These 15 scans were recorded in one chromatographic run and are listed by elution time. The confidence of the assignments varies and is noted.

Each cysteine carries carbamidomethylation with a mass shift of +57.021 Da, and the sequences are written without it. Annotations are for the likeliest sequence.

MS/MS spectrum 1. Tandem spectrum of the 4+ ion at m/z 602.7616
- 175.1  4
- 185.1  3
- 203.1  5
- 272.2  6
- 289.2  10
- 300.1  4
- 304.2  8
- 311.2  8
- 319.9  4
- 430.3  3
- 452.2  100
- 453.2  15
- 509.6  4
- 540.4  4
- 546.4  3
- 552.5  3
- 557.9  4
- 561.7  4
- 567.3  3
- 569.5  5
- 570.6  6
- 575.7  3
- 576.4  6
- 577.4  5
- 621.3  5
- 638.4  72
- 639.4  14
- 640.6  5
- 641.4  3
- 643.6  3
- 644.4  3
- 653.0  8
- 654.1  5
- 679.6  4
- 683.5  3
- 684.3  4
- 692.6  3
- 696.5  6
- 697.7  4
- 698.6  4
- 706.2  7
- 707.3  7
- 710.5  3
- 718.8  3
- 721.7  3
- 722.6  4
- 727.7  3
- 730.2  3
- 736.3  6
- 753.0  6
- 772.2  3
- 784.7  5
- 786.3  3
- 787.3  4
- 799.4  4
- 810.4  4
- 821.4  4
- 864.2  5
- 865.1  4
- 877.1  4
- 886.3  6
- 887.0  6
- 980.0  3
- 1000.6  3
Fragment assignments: none
Candidate: no confident match

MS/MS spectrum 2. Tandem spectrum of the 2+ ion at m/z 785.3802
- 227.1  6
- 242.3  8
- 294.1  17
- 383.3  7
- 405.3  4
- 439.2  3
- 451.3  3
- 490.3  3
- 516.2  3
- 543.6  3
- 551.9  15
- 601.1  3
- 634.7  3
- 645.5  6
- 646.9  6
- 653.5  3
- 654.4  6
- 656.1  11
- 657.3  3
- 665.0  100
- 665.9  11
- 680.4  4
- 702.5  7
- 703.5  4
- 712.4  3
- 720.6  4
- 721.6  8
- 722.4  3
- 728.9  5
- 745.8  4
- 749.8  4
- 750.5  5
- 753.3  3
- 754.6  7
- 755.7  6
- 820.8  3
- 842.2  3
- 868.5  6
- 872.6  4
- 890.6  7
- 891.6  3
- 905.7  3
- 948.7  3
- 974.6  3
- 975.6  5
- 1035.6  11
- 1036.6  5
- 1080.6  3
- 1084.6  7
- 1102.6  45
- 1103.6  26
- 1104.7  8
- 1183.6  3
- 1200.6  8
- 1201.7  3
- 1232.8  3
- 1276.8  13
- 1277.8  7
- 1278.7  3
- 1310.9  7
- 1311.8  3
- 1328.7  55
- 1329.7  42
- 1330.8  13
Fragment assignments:
* 242.3 = b2
* 294.1 = y2
* 405.3 = y3-18
* 451.3 = b4-17
* 551.9 = y9(2+)
* 654.4 = y5
* 656.1 = y11-18(2+)
* 665.0 = y11(2+)
* 702.5 = b6
* 703.5 = b6 iso1
* 728.9 = y12(2+)
* 750.5 = y6-17
* 868.5 = y7
* 1084.6 = y9-18
* 1102.6 = y9
* 1103.6 = y9 iso1
* 1276.8 = b11
* 1277.8 = b11 iso1
* 1328.7 = y11
* 1329.7 = y11 iso1
Candidate: LKPEPDTLCAEFK, carrying a sodium ion in place of a proton (+21.982 Da) at an undetermined site
Posterior probability: 0.90
Close rivals: n/a

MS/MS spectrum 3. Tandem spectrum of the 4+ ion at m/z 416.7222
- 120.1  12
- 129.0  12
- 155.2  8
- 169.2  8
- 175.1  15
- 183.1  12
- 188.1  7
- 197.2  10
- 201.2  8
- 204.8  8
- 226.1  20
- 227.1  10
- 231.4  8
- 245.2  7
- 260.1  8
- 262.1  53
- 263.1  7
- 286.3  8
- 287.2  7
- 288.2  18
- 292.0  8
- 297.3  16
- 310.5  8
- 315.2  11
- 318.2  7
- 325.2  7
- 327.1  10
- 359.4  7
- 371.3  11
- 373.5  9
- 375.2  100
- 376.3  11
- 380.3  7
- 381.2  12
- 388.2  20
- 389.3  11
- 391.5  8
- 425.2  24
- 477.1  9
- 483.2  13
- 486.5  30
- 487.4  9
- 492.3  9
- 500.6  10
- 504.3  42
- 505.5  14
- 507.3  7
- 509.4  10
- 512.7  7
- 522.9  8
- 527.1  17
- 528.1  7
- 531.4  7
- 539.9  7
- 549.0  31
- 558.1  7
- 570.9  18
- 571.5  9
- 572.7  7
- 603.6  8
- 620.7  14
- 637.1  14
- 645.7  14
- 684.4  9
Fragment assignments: none
Candidate: unassigned

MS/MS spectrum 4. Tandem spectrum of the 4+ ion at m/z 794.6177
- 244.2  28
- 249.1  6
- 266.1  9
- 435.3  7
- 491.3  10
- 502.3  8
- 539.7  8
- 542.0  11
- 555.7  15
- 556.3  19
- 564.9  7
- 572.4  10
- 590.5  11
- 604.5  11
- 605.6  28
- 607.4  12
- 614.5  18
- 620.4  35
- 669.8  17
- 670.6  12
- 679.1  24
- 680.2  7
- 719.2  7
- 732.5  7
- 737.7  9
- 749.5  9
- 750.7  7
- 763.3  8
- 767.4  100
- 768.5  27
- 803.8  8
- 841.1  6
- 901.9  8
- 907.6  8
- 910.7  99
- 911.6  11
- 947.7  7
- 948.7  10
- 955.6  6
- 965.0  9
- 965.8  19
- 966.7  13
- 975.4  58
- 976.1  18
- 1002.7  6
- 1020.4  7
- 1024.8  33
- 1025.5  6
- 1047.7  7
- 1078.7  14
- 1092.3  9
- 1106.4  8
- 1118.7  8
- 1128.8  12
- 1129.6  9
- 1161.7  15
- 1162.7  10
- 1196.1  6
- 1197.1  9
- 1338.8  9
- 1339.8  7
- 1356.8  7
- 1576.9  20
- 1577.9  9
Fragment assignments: none
Candidate: no peptide assigned

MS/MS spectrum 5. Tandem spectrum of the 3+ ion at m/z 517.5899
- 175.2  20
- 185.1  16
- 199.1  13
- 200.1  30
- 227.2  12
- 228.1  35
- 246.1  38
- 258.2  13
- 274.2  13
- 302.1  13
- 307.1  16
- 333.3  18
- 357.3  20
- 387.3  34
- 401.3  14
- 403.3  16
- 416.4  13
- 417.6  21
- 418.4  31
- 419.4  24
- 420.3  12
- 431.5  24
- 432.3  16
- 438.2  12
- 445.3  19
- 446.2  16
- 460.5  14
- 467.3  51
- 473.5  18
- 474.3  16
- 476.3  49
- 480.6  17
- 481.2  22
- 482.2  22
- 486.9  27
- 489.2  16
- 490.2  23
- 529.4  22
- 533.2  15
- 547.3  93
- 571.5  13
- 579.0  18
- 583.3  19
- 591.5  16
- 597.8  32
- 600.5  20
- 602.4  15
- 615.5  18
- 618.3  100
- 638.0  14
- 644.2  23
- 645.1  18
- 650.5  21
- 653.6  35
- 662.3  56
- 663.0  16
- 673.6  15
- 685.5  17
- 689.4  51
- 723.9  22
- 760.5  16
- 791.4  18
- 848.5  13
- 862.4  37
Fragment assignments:
* 200.1 = a2
* 228.1 = b2
* 246.1 = y2
* 274.2 = y5(2+)
* 357.3 = b3 or y3-18
* 467.3 = b8(2+)
* 476.3 = y4
* 529.4 = b10-18(2+) or y5-18
* 547.3 = y5
* 597.8 = y11(2+)
* 618.3 = y6
* 653.6 = b12(2+)
* 662.3 = y12(2+)
* 689.4 = y7
* 760.5 = y8
* 862.4 = b7
Candidate: NLEPEWAAAATEVK and a sodium ion in place of a proton (+21.982 Da), position not fixed by the fragments
Posterior probability: 0.90
Close rivals: n/a

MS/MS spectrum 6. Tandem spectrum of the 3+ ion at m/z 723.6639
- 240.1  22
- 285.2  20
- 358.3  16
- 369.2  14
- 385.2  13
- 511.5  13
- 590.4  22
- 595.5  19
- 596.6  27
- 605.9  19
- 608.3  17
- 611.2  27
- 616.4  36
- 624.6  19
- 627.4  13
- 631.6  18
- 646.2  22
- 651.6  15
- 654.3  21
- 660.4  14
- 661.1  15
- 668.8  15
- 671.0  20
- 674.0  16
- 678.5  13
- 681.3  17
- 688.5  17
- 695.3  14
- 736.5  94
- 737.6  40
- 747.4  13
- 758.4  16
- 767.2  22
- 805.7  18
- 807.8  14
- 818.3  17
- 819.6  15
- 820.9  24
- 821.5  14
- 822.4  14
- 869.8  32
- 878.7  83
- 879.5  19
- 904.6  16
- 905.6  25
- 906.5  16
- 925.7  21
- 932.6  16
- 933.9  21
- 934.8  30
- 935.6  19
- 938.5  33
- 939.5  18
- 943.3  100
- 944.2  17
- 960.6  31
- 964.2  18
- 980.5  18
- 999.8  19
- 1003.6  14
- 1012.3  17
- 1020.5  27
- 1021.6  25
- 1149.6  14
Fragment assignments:
* 285.2 = b3
* 385.2 = y3
* 616.4 = b10(2+)
* 674.0 = y11(2+)
* 736.5 = y6
* 737.6 = y6 iso1
* 747.4 = y12(2+)
* 820.9 = y13(2+)
* 878.7 = y14(2+)
* 938.5 = y8
* 939.5 = y8 iso1
* 943.3 = y15(2+)
* 960.6 = b8
* 999.8 = y16(2+)
* 1012.3 = b17(2+)
Candidate: GNLEDFFHRN[Deamidated]SDGFFTHK
Posterior probability: 0.95
Close rivals: n/a

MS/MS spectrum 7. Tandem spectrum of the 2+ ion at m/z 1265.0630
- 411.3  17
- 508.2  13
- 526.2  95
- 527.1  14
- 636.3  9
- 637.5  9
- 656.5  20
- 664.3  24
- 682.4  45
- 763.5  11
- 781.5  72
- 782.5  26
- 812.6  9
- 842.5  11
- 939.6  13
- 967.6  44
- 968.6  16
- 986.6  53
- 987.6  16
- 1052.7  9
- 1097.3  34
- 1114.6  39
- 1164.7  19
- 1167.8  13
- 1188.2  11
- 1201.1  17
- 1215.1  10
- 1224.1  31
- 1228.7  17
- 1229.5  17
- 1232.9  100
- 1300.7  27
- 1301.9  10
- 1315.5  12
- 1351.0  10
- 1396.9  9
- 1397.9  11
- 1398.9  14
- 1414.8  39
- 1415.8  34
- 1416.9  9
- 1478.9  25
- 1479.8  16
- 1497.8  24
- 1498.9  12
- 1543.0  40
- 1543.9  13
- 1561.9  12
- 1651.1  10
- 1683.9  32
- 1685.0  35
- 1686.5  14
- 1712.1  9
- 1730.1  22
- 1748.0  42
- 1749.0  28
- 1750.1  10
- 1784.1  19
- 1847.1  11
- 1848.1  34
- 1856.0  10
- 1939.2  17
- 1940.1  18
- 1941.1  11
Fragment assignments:
* 411.3 = b4
* 508.2 = b5-18
* 526.2 = b5
* 527.1 = b5 iso1
* 656.5 = y5
* 664.3 = b7-18
* 682.4 = b7
* 763.5 = b8-18
* 781.5 = b8
* 782.5 = b8 iso1
* 842.5 = y6
* 939.6 = a9
* 967.6 = b9
* 986.6 = y8
* 987.6 = y8 iso1
* 1114.6 = b10 or y9
* 1167.8 = y19(2+)
* 1228.7 = b11
* 1300.7 = y10
* 1301.9 = y10 iso1
* 1396.9 = y11-18 or b12-18
* 1414.8 = y11
* 1415.8 = y11 iso1
* 1543.0 = b13
* 1543.9 = b13 iso1
* 1561.9 = y12
* 1748.0 = y13
* 1749.0 = y13 iso1
* 1847.1 = y14
Candidate: HGTDDGVVWM[Oxidation]NWQGSWYSMKK isolated at M+1
Posterior probability: 0.99
Close rivals: n/a

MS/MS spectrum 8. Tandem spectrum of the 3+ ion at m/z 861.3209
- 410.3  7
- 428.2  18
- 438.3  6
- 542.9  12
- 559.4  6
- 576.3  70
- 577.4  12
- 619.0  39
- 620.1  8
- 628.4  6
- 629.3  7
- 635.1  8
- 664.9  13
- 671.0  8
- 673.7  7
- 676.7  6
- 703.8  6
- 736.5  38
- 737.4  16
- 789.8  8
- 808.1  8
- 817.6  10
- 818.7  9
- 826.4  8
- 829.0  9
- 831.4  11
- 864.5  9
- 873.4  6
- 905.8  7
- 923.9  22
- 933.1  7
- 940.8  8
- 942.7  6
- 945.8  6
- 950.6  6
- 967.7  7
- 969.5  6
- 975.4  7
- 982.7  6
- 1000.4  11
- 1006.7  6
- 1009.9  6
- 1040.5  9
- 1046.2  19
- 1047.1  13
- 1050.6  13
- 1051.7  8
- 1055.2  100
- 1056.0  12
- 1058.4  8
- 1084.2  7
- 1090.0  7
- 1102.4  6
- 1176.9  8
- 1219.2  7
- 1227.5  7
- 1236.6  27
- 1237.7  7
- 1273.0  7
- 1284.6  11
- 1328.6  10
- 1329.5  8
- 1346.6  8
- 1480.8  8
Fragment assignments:
* 559.4 = y5-17
* 576.3 = y5
* 577.4 = y5 iso1
* 619.0 = y10(2+)
* 664.9 = b11-18(2+)
* 736.5 = y6
* 737.4 = y6 iso1
* 817.6 = y13(2+)
* 864.5 = y7
* 923.9 = b15(2+) or y15-18(2+)
* 933.1 = y15(2+)
* 1006.7 = y16(2+)
* 1046.2 = y17-18(2+)
* 1050.6 = y9
* 1051.7 = y9 iso1
* 1055.2 = y17(2+)
* 1102.4 = b9
* 1176.9 = y19(2+)
* 1236.6 = y10
* 1237.7 = y10 iso1
* 1346.6 = b11
* 1480.8 = y12
Candidate: ETGWPFCADEDWGEKCPSGCR with a calcium ion in place of two protons (+37.947 Da) (unlocalised)
Posterior probability: 0.90
Close rivals: n/a

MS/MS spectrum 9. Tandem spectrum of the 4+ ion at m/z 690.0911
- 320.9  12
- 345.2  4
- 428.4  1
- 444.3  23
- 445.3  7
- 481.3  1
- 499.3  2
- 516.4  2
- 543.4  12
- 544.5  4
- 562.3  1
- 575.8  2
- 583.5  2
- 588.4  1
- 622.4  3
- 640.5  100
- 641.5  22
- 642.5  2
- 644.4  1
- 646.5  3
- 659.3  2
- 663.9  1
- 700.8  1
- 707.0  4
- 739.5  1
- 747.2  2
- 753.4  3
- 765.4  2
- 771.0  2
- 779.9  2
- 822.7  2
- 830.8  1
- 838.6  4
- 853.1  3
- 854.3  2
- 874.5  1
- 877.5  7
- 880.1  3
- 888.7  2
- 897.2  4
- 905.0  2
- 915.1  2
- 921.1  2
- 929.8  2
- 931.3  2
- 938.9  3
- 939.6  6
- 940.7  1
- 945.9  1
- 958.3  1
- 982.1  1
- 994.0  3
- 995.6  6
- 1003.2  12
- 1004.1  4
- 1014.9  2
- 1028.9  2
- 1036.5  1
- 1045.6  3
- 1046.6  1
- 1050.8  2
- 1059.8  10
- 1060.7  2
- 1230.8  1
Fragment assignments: none
Candidate: unknown

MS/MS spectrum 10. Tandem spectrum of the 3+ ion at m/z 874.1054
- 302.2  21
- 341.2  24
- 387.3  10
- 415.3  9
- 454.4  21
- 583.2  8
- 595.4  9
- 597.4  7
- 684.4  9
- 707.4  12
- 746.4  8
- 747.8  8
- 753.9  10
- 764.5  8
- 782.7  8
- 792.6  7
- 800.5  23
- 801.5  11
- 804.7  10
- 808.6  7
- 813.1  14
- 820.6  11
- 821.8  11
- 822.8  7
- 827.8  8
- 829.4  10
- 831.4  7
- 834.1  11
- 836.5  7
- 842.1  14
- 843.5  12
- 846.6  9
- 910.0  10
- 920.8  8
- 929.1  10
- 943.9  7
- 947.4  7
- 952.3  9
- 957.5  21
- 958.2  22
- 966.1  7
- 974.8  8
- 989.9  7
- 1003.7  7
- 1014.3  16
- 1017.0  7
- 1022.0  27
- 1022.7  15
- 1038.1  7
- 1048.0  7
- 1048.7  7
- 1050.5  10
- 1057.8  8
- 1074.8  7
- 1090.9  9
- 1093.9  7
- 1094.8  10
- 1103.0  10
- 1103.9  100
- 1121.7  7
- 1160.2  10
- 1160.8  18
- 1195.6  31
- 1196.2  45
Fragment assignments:
* 302.2 = b3
* 415.3 = b4
* 707.4 = b6
* 764.5 = b7
* 846.6 = y15-18(2+)
* 929.1 = y16(2+)
* 957.5 = y17(2+)
* 1022.0 = y18(2+)
* 1050.5 = y9-17
* 1103.9 = y19(2+)
* 1121.7 = y10-17
* 1160.2 = y20(2+)
* 1195.6 = y21(2+)
Candidate: VMAIYEGFTVQNEAN[Deamidated]KYQLSVSK
Posterior probability: 0.45
Close rivals: VMAIYEGFTVQNEANKYQ[Deamidated]LSVSK (confidence 0.15); VMAIYEGFTVQN[Deamidated]EANKYQLSVSK (confidence 0.15)
Too few site-determining ions to place the modification firmly.

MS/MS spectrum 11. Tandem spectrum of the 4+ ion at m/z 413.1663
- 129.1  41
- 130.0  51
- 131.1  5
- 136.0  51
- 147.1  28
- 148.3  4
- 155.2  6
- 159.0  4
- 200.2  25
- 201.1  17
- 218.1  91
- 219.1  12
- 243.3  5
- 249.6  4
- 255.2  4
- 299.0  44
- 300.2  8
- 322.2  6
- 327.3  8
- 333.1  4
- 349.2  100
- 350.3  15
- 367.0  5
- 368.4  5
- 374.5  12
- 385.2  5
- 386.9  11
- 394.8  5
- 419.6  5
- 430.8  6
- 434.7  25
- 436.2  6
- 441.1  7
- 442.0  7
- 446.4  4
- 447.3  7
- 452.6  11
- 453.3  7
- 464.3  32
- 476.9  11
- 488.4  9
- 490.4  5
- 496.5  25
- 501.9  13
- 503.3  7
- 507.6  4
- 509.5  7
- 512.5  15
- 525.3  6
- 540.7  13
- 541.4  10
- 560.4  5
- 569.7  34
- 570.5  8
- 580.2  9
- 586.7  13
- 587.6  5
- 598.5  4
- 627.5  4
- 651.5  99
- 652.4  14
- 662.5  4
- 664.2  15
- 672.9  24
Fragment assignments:
* 129.1 = y1-18
* 136.0 = Y immonium
* 147.1 = y1
* 159.0 = W immonium
* 200.2 = y2-18
* 218.1 = y2
* 299.0 = a2
* 327.3 = b2
* 349.2 = y3
* 350.3 = y3 iso1
* 476.9 = y7(2+)
* 501.9 = y4
* 512.5 = y8(2+)
* 540.7 = y9(2+)
* 569.7 = y10(2+)
* 651.5 = b10(2+)
Candidate: YYWGGAYTWDMAK + a calcium ion in place of two protons (+37.947 Da) (site open)
Posterior probability: 0.90
Close rivals: n/a

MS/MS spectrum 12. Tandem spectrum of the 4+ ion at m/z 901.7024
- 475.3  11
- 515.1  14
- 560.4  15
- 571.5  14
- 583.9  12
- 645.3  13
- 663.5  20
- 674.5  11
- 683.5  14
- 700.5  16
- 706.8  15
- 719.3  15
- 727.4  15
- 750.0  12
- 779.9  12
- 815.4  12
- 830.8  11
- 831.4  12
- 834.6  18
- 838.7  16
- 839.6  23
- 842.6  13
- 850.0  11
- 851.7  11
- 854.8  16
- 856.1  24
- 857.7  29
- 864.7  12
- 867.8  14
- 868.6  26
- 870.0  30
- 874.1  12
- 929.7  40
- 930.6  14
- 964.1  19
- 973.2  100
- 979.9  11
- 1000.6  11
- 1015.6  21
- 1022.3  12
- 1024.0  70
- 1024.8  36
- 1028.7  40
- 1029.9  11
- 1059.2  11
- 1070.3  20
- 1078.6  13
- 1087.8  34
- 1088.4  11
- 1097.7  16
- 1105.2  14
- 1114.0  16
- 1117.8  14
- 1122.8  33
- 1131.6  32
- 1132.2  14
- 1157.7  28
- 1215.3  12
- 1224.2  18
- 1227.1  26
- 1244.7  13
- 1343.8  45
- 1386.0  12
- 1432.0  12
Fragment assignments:
* 515.1 = b9(2+)
* 560.4 = y4
* 683.5 = b6-17
* 700.5 = b6
* 830.8 = b15(2+)
* 842.6 = y13(2+)
* 874.1 = b16(2+)
* 929.7 = y7
* 930.6 = y7 iso1
* 973.2 = y16(2+)
* 1000.6 = a9
* 1024.0 = y17(2+)
* 1028.7 = b9
* 1029.9 = b9 iso1
* 1087.8 = y18(2+)
* 1131.6 = y19(2+)
* 1157.7 = b10
* 1224.2 = y21(2+)
* 1244.7 = b11
* 1343.8 = b12
Candidate: SVEDLRN[Deamidated]NVESVSQTSSSTFEYITQLKNIWK
Posterior probability: 0.55
Close rivals: SVEDLRNN[Deamidated]VESVSQTSSSTFEYITQLKNIWK (confidence 0.30)
Too few site-determining ions to place the modification firmly.

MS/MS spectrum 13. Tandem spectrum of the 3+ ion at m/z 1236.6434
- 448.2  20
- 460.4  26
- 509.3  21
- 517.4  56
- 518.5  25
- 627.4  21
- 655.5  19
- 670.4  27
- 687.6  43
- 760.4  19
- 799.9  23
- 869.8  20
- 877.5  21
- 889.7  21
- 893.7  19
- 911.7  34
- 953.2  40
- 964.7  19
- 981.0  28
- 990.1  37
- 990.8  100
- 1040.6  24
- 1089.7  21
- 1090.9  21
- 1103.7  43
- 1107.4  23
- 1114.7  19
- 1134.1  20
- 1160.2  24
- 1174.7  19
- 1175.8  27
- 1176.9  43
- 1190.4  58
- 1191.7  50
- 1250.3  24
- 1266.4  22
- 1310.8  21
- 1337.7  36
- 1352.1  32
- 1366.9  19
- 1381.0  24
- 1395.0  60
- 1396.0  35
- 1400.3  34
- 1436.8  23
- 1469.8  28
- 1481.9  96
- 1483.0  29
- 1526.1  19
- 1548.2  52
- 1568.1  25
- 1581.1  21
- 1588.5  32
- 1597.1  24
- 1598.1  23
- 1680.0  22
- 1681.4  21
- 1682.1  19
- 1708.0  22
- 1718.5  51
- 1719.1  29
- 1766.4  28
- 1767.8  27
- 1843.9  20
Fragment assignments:
* 460.4 = y3
* 517.4 = y4
* 518.5 = y4 iso1
* 670.4 = y6-17
* 687.6 = y6
* 889.7 = y8
* 893.7 = b9-18
* 911.7 = b9
* 990.8 = y9
* 1103.7 = y10
* 1337.7 = y12
* 1352.1 = b13
* 1395.0 = y13
* 1396.0 = y13 iso1
* 1481.9 = y14
* 1483.0 = y14 iso1
* 1581.1 = y15
* 1682.1 = y16
* 1767.8 = b34(2+)
Candidate: LQESGPSLVKPSQTLSLTCTVSGFSLTSN[Deamidated]AVGWVR
Posterior probability: 0.95
Close rivals: n/a

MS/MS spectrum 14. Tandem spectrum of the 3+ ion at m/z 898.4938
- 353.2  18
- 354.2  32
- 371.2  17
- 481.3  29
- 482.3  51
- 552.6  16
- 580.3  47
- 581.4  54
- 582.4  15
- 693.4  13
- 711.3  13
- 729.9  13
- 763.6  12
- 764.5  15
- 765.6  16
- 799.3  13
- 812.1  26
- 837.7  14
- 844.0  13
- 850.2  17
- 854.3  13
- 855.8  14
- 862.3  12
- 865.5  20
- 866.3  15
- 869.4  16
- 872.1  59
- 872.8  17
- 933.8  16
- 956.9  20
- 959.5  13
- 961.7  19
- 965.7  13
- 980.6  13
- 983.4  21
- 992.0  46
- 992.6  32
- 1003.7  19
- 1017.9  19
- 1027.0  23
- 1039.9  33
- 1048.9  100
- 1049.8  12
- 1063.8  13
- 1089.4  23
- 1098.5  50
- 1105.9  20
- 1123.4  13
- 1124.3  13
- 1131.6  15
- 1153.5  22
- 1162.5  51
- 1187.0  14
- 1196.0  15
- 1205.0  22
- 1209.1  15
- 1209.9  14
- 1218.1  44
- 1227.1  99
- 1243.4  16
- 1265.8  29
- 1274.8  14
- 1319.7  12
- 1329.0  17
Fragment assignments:
* 353.2 = b3-18
* 354.2 = b3-17
* 371.2 = b3
* 482.3 = b4-17
* 580.3 = b5-18
* 581.4 = b5-17
* 582.4 = b5-17 iso1
* 693.4 = b6-18
* 711.3 = b6
* 729.9 = y12(2+)
* 764.5 = b7-18
* 956.9 = y16(2+)
* 965.7 = y8
* 992.0 = y17(2+)
* 1048.9 = y18(2+)
* 1098.5 = y19(2+)
* 1162.5 = y20(2+)
* 1218.1 = b21(2+)
* 1227.1 = y21(2+)
Candidate: QLEQVIAINLLPSRDTQYLSLIK plus a potassium ion in place of a proton (+37.956 Da), site not determined
Posterior probability: 0.40
Close rivals: n/a

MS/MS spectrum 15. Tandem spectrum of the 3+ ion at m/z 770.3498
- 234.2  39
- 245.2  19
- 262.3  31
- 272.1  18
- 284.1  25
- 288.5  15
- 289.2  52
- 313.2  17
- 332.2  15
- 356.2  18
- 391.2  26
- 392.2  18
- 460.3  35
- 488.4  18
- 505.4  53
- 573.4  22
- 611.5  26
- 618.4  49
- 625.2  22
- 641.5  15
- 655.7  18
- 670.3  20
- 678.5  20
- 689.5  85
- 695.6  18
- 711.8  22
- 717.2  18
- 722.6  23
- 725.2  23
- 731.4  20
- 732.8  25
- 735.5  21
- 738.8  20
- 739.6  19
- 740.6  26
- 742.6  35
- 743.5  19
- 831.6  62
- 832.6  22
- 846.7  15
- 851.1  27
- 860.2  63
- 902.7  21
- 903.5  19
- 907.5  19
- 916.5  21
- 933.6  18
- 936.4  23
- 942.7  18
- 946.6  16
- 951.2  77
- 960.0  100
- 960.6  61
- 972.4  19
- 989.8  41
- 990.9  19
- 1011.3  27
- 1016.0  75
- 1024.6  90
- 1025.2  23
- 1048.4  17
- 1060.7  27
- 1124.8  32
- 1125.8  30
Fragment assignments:
* 234.2 = a2
* 245.2 = b2-17
* 262.3 = b2
* 289.2 = y2
* 391.2 = b3
* 460.3 = b4-18
* 488.4 = y4-17
* 505.4 = y4
* 573.4 = b5-18
* 618.4 = y5
* 678.5 = b6
* 689.5 = y6
* 695.6 = b13-18(2+)
* 831.6 = y8
* 832.6 = y8 iso1
* 846.7 = b17(2+)
* 860.2 = y17(2+)
* 902.7 = y9
* 916.5 = b8 or y18(2+)
* 946.6 = b19(2+)
* 960.0 = y19(2+)
* 989.8 = y10
* 990.9 = y10 iso1
* 1011.3 = b20(2+)
* 1024.6 = y20(2+)
* 1060.7 = y11
Candidate: NFESLSEAFSVASAAAALSENR and a calcium ion in place of two protons (+37.947 Da), position not fixed by the fragments
Posterior probability: 0.90
Close rivals: n/a

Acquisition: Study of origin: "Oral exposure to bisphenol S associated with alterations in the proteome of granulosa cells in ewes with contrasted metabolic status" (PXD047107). Taxon: Ovis aries. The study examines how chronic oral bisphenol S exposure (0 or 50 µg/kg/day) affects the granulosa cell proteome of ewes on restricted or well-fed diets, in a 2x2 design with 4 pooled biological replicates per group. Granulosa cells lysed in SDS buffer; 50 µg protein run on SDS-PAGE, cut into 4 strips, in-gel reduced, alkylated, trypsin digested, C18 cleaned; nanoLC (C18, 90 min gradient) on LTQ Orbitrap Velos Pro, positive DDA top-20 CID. Sample conditions: strain: Ile-de-France; material: granulosa cells from preovulatory follicles; fraction: gel band 2. Enzyme: trypsin. Instrument of acquisition: LTQ Orbitrap Velos. Fragments were measured at unit resolution, so match them within 0.5 m/z.